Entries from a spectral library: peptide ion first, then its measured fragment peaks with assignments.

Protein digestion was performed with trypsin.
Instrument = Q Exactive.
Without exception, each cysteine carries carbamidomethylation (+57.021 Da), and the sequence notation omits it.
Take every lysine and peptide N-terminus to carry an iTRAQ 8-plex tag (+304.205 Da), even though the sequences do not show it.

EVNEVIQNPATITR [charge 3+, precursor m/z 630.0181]
101.071, int 2 immonium Q; 102.055, int 3 immonium E; 110.071, int 2; 132.083, int 3;
141.102, int 1; 147.107, int 1; 166.101, int 3; 169.096, int 1;
170.117, int 7; 174.130, int 3; 175.118, int 8 y1; 187.143, int 3;
188.146, int 43; 199.179, int 3; 201.181, int 4; 205.121, int 2;
207.128, int 4; 219.192, int 3; 226.081, int 1; 235.195, int 1;
243.107, int 1; 244.091, int 1; 276.165, int 1 y2; 277.182, int 3;
306.239, int 2; 322.208, int 49; 324.216, int 24; 326.222, int 100;
328.223, int 26; 330.229, int 52; 364.189, int 10; 434.250, int 7 b1;
451.311, int 1; 490.298, int 1 y4; 533.317, int 4 b2; 634.293, int 1;
647.358, int 6 b3; 658.387, int 9 y6; 748.408, int 1 a4; 772.428, int 6 y7;
776.399, int 13 b4; 804.397, int 3; 875.462, int 7 b5; 876.476, int 2;
900.483, int 4 y8; 905.437, int 2; 1013.570, int 1 y9; 1034.481, int 1
Probability: 0.99

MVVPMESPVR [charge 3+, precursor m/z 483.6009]
104.053, int 4 immonium M; 112.087, int 2 immonium R-17; 139.086, int 4; 141.093, int 3;
141.102, int 4; 143.101, int 5; 145.100, int 2; 145.110, int 1;
147.108, int 7; 149.116, int 2; 153.101, int 23; 157.097, int 4 internal SP-28;
158.092, int 1 y1-17; 169.133, int 6 internal VP-28; 175.119, int 17 y1; 185.091, int 2 internal SP;
197.128, int 5 internal VP; 201.105, int 21 internal PM-28; 201.182, int 2; 219.192, int 1;
229.101, int 10 internal PM; 257.160, int 2 y2-17; 261.090, int 2 internal ME; 304.224, int 1;
305.208, int 11; 311.206, int 1; 348.123, int 1 internal MES; 354.213, int 12 y3-17;
358.142, int 5 internal PME; 371.239, int 7 y3; 408.205, int 7 y7^2; 408.255, int 11 a1;
435.248, int 6; 436.248, int 100 b1; 438.247, int 4; 441.246, int 4 y4-17;
445.173, int 5 internal PMES; 458.271, int 31 y4; 507.324, int 16 a2; 534.320, int 1;
535.318, int 59 b2; 537.316, int 4; 569.299, int 5 y5-18; 587.314, int 28 y5;
606.388, int 1 a3; 634.380, int 11 b3; 663.360, int 1; 718.352, int 25 y6;
797.383, int 1; 798.395, int 4; 815.406, int 48 y7; 817.402, int 6
Probability: 0.99

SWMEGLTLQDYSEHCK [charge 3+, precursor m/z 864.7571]
110.071, int 100 immonium H; 136.075, int 23 immonium Y; 139.086, int 12; 143.100, int 18;
144.228, int 10; 145.099, int 17; 145.109, int 22; 161.111, int 12;
166.101, int 21; 187.142, int 12 internal LT-28; 201.182, int 56; 215.139, int 12 internal LT;
219.192, int 23; 305.209, int 14 intact tag; 328.037, int 14; 374.707, int 43 y3^2;
392.241, int 20 b1; 451.311, int 37 y1; 560.306, int 14 b2-18; 578.321, int 16 b2;
611.343, int 49 y2; 709.361, int 19 b3; 720.781, int 13; 748.405, int 21 y3;
775.878, int 12; 838.395, int 20 b4; 895.420, int 49 b5; 964.466, int 18 y5;
1008.506, int 35 b6; 1092.534, int 13; 2016.144, int 14; 2107.649, int 15
Probability: 0.99

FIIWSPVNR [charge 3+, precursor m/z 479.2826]
112.087, int 3 immonium R-17; 130.065, int 34; 132.081, int 11; 139.086, int 4;
141.093, int 3; 141.102, int 8; 143.101, int 8; 145.100, int 3;
145.110, int 5; 147.108, int 6; 149.116, int 3; 153.108, int 5;
156.081, int 2; 157.072, int 2; 157.097, int 5 internal SP-28; 158.092, int 3 y1-17;
159.091, int 74 immonium W; 160.075, int 1; 166.101, int 3; 169.075, int 1;
169.133, int 10 internal PV-28; 170.060, int 4; 175.119, int 22 y1; 185.091, int 5 internal SP;
187.086, int 6; 197.128, int 5 internal PV; 201.181, int 3; 203.183, int 2;
212.103, int 2; 219.191, int 3; 229.129, int 3; 238.082, int 1;
243.145, int 10 y4^2; 255.108, int 4; 257.091, int 5; 272.135, int 13 y2-17;
272.172, int 1; 284.159, int 2 internal SPV; 289.161, int 7 y2; 300.171, int 1 internal IW;
304.224, int 3; 305.207, int 12; 311.170, int 4 internal PVN; 388.229, int 10 y3;
424.281, int 18 a1; 451.277, int 5; 452.277, int 100 b1; 468.256, int 12 y4-17;
485.282, int 42 y4; 537.283, int 1; 537.364, int 13 a2; 542.304, int 1;
554.305, int 1 y5-18; 555.291, int 4 y5-17; 564.361, int 4; 565.360, int 51 b2;
572.314, int 36 y5; 612.321, int 1; 650.451, int 3 a3; 678.443, int 14 b3;
740.382, int 4 y6-18; 741.374, int 3 y6-17; 758.392, int 36 y6; 871.474, int 5 y7
Probability: 0.99